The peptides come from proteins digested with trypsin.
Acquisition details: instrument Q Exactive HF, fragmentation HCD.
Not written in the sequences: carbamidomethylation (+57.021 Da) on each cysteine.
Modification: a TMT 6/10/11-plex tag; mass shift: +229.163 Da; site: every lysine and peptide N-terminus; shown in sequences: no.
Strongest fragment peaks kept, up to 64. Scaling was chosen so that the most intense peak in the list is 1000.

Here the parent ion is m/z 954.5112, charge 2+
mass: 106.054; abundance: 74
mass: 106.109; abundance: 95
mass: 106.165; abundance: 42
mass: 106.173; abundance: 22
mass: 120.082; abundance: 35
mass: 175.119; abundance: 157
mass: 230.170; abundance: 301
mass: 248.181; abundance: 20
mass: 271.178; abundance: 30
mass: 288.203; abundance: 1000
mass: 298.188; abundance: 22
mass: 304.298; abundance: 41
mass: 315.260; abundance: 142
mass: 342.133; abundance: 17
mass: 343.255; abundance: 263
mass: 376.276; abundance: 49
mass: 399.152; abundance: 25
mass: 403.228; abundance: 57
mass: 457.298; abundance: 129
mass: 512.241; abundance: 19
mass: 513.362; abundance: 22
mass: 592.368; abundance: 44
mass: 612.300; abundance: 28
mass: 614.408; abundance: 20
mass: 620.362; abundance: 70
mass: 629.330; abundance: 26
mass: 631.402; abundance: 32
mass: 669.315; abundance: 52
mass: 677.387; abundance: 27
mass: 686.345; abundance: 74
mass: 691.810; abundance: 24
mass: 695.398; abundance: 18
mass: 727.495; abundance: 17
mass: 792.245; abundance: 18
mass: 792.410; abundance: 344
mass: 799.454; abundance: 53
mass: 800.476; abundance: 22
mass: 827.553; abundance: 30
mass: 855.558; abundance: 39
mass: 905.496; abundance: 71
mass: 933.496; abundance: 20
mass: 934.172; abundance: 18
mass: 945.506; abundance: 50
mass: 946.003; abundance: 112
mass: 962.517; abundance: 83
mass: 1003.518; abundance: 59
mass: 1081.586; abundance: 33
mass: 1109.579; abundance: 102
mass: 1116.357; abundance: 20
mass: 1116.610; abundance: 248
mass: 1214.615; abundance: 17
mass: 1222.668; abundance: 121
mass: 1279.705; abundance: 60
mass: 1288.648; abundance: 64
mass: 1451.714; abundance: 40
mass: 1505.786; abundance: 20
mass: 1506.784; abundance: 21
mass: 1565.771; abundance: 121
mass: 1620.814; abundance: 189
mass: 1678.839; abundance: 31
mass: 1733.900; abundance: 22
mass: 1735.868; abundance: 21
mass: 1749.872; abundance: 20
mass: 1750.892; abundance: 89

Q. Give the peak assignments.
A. 175.119 [y1], 288.203 [y2], 403.228 [y3], 629.330 [y5], 686.345 [y6], 1003.518 [y9], 1116.610 [y10], 1288.648 [y12], 1451.714 [y13], 1565.771 [y14], 343.255 [b1], 457.298 [b2], 620.362 [b3], 677.387 [b4], 792.410 [b5], 905.496 [b6], 962.517 [b7], 1109.579 [b8], 1222.668 [b9], 1279.705 [b10], 1505.786 [b12], 1620.814 [b13], 1733.900 [b14], 271.178 [y2-17], 612.300 [y5-17], 669.315 [y6-17], 1214.615 [y11-17], 315.260 [a1], 592.368 [a3], 1081.586 [a8], 945.506 [parent-18^2], 946.003 [parent-17^2], 342.133 [internal PED], 399.152 [internal GPED], 120.082 [immonium F], 230.170 [intact tag], 1506.784 [b12 M+1]

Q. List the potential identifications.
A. INYGDLGFLGPEDLR, 99%

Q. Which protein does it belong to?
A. Hypoxia up-regulated protein 1 (Hyou1, Q63617), residues 495 to 509.

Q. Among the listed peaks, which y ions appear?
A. y1, y2, y3, y5, y6, y9, y10, y12, y13 and y14.

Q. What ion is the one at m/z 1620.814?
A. m/z 1620.814 is identified as b13, representing the first 13 residues (INYGDLGFLGPED), charge 1+.

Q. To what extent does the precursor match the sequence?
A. m/z (calc) = 954.5069; error = +4.5 ppm.